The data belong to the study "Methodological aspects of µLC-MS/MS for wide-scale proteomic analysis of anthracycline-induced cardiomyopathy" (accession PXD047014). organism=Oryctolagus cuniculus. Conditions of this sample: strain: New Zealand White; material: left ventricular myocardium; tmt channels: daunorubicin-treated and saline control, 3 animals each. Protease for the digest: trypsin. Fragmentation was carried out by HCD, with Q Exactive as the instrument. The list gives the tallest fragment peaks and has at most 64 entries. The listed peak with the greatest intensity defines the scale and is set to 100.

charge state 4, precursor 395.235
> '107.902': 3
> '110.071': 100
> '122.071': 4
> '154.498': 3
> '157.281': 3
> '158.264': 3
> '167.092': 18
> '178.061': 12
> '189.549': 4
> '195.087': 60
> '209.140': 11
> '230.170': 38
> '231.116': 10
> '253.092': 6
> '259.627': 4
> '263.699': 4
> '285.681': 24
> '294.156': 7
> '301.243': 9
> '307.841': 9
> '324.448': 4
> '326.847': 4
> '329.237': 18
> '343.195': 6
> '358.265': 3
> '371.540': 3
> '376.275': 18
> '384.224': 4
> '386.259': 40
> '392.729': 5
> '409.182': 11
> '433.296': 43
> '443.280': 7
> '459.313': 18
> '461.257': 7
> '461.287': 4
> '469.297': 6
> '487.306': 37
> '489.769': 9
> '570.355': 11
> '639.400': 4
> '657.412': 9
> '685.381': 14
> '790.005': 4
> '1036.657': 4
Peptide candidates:
- (+229.16)-VGTIGHVDHGK(+229.16): firm, 99%
Mods: a TMT 6/10/11-plex tag on the N-terminus and a TMT 6/10/11-plex tag on K11
Theoretical neutral mass: 1576.9091 Da
Matched intensity: 85%
Bond coverage: 10 of 10
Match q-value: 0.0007
Neutral mass: 1576.911 Da
Peak annotations: 110.07 is imm. H | 167.09 is int(GH-CO) | 195.09 is int(GH) | 230.17 is cleaved tag | 253.09 is int(DH) | 285.68 is y3++ | 294.16 is int(GHV) | 301.24 is a1 | 307.84 is y6+++ | 326.85 is y7+++ | 329.24 is b1 | 343.20 is y4++ | 358.27 is a2 | 376.28 is y1 | 386.26 is b2 | 392.73 is y5++ | 409.18 is int(GHVD) | 433.30 is y2 | 459.31 is a3 | 461.26 is y6++ | 469.30 is b3-H2O | 487.31 is b3 | 489.77 is y7++ | 570.36 is y3 | 639.40 is b5-H2O | 657.41 is b5 | 685.38 is y4